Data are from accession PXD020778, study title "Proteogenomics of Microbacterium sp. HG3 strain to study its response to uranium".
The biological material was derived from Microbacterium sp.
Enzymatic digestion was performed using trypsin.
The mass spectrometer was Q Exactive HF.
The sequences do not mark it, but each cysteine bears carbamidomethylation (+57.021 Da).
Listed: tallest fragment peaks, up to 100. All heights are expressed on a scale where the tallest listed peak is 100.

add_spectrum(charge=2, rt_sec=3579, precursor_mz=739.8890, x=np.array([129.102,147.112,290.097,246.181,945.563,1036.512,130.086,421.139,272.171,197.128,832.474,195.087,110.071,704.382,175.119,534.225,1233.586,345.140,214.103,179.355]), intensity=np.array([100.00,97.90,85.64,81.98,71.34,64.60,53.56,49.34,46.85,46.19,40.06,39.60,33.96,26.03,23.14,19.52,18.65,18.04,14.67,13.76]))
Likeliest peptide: SSDMILKLETDVK, good
Modified residues: none
Elemental formula: C63H111N15O23S
Calculated monoisotopic mass: 1477.7698 Da
Backbone bonds with an ion: 7 of 12
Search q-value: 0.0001
Stretches of unproven order: S1-D3, L8-D11
Annotation:
129.10: y1-18
130.09: y1-17
147.11: y1
246.18: y2
290.10: b3
421.14: b4
534.23: b5
704.38: y6
832.47: y7
945.56: y8